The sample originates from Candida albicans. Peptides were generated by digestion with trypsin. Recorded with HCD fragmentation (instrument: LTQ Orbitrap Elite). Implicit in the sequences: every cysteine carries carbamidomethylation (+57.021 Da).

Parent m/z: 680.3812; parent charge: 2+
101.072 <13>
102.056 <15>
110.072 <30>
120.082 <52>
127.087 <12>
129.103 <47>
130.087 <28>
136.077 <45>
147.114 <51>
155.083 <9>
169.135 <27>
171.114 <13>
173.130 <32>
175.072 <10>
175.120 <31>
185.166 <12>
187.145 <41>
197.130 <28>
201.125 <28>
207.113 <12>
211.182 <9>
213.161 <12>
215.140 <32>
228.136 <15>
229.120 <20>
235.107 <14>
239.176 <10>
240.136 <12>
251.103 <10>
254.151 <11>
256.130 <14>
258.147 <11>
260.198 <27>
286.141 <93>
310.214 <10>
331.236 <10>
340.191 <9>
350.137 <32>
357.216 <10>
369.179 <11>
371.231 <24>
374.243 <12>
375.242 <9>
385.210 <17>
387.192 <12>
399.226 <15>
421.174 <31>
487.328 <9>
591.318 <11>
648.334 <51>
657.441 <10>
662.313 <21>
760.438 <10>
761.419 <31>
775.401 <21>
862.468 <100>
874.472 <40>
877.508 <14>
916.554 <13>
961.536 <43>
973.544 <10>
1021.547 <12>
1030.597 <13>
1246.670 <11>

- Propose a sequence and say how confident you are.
  IGDLVTLGSESLR
Conf.: almost certain, 99%

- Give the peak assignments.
  102.056 = imm. E | 171.114 = b2 | 175.120 = y1 | 258.147 = a3 | 286.141 = b3 | 371.231 = a4 | 375.242 = y3 | 385.210 = int GDLV | 387.192 = int LGSE | 399.226 = b4 | 591.318 = y5 | 648.334 = y6 | 761.419 = y7 | 862.468 = y8 | 961.536 = y9 | 1246.670 = y12
Likely interfering peptide: LTINSTAGIINIK, charge 2, m/z 679.41; its peaks: 147.114 = y1 | 215.140 = b2 | 260.198 = y2 | 374.243 = y3 | 487.328 = y4 | 916.554 = y9 | 1030.597 = y10